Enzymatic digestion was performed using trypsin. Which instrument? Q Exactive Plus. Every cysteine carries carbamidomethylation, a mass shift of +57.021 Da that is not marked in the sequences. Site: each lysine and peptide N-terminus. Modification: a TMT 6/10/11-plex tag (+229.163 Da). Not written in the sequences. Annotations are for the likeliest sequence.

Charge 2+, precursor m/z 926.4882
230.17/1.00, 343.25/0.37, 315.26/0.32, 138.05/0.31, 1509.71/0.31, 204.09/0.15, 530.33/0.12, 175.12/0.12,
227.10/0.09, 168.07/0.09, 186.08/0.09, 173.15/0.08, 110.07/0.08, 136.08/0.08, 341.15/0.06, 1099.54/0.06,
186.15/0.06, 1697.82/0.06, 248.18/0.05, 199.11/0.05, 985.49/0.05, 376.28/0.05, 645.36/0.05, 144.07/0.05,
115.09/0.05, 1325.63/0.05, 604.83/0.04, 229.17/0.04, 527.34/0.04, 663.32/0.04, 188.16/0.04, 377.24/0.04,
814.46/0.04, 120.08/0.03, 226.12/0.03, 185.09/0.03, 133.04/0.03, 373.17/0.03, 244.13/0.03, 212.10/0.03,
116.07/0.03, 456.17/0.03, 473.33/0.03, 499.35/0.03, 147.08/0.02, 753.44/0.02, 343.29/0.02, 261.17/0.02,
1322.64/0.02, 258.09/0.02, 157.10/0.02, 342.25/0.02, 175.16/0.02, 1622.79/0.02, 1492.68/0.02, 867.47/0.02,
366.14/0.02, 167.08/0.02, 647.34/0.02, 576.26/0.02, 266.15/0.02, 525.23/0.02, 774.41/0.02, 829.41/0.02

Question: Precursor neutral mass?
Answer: 1850.962 Da, where the mass equals 2 times (m/z − 1.00728).

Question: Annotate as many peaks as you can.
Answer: 230.17 (intact tag), 343.25 (b1), 315.26 (a1), 1509.71 (y13), 530.33 (y4), 175.12 (y1), 341.15 (internal PEN), 1099.54 (y9), 985.49 (y8), 645.36 (y5), 1325.63 (y11), 527.34 (b3), 663.32 (y11(2+)), 456.17 (internal PNED), 499.35 (a3), 753.44 (b5), 1322.64 (b10), 1492.68 (y13-NH3), 867.47 (b6), 525.23 (internal PSPEN)

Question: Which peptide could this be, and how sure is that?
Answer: IPSPENPNEDILER
Est. probability: 0.99
Lower-ranked matches: none

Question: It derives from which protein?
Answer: Joining chain of multimeric IgA and IgM (A0A9L0RV55), residues 239 to 252; number of other genes with the same peptide: 8.

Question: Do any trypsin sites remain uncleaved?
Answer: It has none.

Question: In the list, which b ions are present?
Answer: b1, b3, b5, b6 and b10.